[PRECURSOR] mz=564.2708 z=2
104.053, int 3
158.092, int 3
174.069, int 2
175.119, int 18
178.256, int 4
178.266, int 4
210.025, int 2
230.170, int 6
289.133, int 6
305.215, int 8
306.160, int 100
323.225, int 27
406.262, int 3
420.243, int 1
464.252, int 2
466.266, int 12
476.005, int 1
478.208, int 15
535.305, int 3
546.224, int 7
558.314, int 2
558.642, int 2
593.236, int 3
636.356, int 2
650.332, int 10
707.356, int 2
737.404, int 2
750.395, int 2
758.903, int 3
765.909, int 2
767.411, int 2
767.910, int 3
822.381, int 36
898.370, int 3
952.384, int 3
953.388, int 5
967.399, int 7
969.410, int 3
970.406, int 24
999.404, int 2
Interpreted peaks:
175.119,y1 +R
306.160,y2 +M
478.208,y4 +GD
593.236,y5 +D
406.262,b1 +(+304.21)-T
535.305,b2 +E
650.332,b3 +D
707.356,b4 +G
822.381,b5 +D
158.092,y1-NH3
289.133,y2-NH3
104.053,imm(M)
305.215,tag ion
Assignment: (+304.21)-TEDGDMR
ID confidence: 99%
Modifications: a TMTpro tag on the N-terminus
Molecular formula: C38[13C]7H75N11[15N]2O18S
Monoisotopic mass: 1126.5249 Da
Precursor error: +1.9 ppm
Intensity explained: 61%
Bond coverage: 6 of 6
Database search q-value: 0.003
Measured neutral mass: 1126.527 Da
Specificity: one end was not made by the enzyme
Order not shown by the fragments: none

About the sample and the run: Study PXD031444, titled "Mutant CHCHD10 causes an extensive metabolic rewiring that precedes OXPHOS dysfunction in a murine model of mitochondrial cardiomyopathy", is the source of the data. The analysed material came from Mus musculus. Conditions of this sample: material: heart. The enzyme used for digestion was trypsin. Tandem mass spectra were obtained on Orbitrap Fusion Lumos by means of HCD fragmentation.